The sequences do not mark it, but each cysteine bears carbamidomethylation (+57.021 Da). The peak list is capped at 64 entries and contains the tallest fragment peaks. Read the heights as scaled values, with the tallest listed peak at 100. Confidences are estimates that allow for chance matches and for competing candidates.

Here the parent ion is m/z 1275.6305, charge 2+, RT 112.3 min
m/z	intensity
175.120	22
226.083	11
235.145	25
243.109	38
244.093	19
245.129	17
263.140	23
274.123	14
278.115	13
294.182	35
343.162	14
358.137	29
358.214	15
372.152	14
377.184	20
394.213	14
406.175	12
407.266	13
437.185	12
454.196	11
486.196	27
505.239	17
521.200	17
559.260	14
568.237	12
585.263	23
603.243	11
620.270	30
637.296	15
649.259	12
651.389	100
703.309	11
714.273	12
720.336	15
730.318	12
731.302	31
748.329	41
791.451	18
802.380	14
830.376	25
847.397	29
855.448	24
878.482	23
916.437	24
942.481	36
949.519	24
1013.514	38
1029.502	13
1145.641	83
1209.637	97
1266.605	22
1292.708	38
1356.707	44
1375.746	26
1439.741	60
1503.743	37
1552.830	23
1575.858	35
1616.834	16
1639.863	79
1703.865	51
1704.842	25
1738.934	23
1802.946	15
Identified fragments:
| m/z | ion |
|---|---|
| 294.182 | y2 |
| 407.266 | y3 |
| 651.389 | y5 |
| 855.448 | y7 |
| 942.481 | y8 |
| 1013.514 | y9 |
| 1209.637 | y11 |
| 1356.707 | y12 |
| 1503.743 | y13 |
| 1616.834 | y14 |
| 1703.865 | y15 |
| 263.140 | b2 |
| 377.184 | b3 |
| 505.239 | b4 |
| 620.270 | b5 |
| 748.329 | b6 |
| 847.397 | b7 |
| 791.451 | y7-CH4SO |
| 878.482 | y8-CH4SO |
| 949.519 | y9-CH4SO |
| 1145.641 | y11-CH4SO |
| 1292.708 | y12-CH4SO |
| 1439.741 | y13-CH4SO |
| 1552.830 | y14-CH4SO |
| 1639.863 | y15-CH4SO |
| 1738.934 | y16-CH4SO |
| 245.129 | b2-H2O |
| 603.243 | b5-NH3 |
| 730.318 | b6-H2O |
| 731.302 | b6-NH3 |
| 830.376 | b7-NH3 |
| 1029.502 | b9-H2O |
| 235.145 | a2 |
| 720.336 | a6 |
| 243.109 | int(NQ) |
| 244.093 | int(QD) |
| 278.115 | int(YN) |
| 343.162 | int(DQV) |
| 358.137 | int(NQD) |
| 358.214 | int(PFI) |
| 372.152 | int(QDQ) |
| 406.175 | int(YNQ) |
| 486.196 | int(NQDQ) |
| 521.200 | int(YNQD) |
| 559.260 | int(PVASGM[Oxidation]) |
Call: VYNQDQVSIM[Oxidation]FPVASGM[Oxidation]PFIFK
Probability correct: 0.99
Other candidates: none found
Mods: oxidation on M10 and oxidation on M17 | Calculated mass: 2549.2335 Da | Precursor error: +5.1 ppm | Matched intensity: 81% | Bonds covered: 16 of 21 | Measured neutral mass: 2549.246 Da

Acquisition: The sample was taken from Bombyx mori. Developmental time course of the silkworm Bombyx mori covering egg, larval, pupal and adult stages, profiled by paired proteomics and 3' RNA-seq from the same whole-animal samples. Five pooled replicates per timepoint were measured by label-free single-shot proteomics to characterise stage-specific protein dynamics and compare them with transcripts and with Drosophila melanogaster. Conditions of this sample: material: whole animal; time: pupa, day 3 post-pupation; stage: pupa. Digest: trypsin. The peptide ions were fragmented by HCD; the mass spectrometer was Orbitrap Exploris 480.